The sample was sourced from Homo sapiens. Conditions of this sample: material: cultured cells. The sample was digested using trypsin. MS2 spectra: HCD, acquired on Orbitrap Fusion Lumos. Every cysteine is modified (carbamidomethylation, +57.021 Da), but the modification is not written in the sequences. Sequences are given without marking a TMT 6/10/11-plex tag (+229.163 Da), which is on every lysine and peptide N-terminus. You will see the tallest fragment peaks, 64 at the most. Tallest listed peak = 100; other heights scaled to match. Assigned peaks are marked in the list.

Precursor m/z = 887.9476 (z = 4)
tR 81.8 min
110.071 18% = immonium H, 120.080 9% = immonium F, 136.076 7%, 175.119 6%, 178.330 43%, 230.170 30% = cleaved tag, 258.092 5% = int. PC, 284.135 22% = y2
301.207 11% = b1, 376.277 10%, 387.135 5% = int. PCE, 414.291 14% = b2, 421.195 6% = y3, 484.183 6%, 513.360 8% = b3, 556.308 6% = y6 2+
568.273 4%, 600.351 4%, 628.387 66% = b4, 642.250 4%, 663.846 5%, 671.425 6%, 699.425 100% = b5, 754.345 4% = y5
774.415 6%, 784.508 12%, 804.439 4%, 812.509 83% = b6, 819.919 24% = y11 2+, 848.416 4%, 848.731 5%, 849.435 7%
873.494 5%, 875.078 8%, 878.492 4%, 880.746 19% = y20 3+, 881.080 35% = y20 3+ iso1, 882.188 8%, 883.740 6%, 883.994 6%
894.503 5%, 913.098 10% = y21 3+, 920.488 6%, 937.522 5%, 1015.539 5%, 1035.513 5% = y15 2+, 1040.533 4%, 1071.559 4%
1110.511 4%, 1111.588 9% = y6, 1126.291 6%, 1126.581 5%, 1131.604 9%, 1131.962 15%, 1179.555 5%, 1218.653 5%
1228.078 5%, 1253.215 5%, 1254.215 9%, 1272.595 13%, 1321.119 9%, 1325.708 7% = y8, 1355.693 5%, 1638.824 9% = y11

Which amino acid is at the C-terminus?
Glutamine, Q.

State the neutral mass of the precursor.
(m/z − 1.00728) × 4 = 3547.761 Da.

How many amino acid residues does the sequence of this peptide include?
27 amino acid residues.

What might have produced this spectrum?
#1 AIVDALPPPCESACTVPTDVDKWFHHQ	confident